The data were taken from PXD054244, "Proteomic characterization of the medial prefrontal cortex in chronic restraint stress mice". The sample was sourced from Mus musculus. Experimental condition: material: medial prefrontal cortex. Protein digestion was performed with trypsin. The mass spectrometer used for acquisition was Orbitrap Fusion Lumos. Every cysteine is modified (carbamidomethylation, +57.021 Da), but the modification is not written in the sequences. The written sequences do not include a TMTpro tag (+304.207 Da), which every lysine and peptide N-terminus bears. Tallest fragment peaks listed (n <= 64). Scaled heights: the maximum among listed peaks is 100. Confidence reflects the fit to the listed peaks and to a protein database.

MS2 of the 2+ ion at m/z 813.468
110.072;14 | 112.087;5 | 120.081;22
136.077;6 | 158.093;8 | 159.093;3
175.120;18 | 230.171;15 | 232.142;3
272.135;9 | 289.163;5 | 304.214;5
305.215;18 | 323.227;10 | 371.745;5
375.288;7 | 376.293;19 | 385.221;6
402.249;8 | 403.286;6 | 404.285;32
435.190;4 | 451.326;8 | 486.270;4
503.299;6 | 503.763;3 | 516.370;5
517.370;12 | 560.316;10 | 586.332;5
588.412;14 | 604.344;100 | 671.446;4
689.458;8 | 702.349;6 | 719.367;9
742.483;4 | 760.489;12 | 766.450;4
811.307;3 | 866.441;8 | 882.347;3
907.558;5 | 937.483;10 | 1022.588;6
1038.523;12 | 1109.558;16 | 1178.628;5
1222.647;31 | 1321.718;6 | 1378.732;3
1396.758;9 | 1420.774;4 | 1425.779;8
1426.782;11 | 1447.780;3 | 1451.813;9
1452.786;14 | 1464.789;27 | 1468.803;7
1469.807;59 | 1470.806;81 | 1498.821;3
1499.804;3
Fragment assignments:
175.120: y1
232.142: y2
289.163: y3
402.249: y4
503.299: y5
604.344: y6
719.367: y7
866.441: y8
937.483: y9
1038.523: y10
1109.558: y11
1222.647: y12
404.285: b1
517.370: b2
588.412: b3
689.458: b4
760.489: b5
907.558: b6
1022.588: b7
1451.813: b12
158.093: y1-NH3
272.135: y3-NH3
385.221: y4-NH3
486.270: y5-NH3
586.332: y6-H2O
702.349: y7-NH3
671.446: b4-H2O
742.483: b5-H2O
376.293: a1
435.190: internal TAFD
112.087: imm. R-NH3
120.081: imm. F
305.215: intact tag
Best candidate: VLATAFDTTLGGR (prob. 99%)
Modifications: only the fixed ones; Explained intensity: 55%; Protein's organism: Mus musculus; Measured neutral mass: 1624.921 Da